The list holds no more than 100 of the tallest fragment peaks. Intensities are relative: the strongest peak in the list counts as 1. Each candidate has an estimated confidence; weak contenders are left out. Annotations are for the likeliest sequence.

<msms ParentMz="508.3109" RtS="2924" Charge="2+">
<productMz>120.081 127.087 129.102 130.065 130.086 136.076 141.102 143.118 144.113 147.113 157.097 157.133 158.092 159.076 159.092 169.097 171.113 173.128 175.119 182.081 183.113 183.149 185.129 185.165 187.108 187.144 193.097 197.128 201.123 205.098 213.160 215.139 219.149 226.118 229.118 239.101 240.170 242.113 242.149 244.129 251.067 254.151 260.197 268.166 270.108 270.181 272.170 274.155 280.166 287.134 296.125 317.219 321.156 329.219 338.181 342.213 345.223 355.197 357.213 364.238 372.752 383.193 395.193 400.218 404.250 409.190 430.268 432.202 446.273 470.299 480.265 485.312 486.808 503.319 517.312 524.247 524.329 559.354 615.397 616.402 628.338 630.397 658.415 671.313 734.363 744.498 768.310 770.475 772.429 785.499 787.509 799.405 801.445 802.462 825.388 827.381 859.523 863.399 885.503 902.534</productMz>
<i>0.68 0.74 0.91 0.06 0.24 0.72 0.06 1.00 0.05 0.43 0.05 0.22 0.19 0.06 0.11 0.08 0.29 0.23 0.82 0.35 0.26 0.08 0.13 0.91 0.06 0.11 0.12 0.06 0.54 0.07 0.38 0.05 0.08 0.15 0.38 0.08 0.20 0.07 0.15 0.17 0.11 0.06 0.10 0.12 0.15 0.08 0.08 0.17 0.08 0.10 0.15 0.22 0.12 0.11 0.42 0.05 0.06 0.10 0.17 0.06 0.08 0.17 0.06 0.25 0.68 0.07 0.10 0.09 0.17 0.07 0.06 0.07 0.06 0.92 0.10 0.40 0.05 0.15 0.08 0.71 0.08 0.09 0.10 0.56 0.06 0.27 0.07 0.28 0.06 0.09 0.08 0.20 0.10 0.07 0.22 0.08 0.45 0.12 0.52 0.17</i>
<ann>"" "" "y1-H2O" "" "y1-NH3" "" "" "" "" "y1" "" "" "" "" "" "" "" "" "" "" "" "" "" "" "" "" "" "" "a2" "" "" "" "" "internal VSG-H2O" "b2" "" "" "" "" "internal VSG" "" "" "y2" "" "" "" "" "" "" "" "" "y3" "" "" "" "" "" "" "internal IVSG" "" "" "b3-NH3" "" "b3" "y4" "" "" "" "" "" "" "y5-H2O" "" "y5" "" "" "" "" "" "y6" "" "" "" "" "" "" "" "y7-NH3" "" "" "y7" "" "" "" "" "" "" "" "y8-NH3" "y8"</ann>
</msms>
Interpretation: IDK(+43.01)IVSGIK (confidence 50%); alternatively (+43.01)-IDKIVSGIK (confidence 35%)
The fragments leave the site open.
Protein match: T-complex protein 1 subunit gamma (PTSG_06459, F2UFV4)
Organism: Salpingoeca rosetta
Observed mass: 1014.607 Da

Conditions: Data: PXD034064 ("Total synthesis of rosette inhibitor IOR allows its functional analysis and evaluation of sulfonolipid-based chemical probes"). The digest was prepared with trypsin.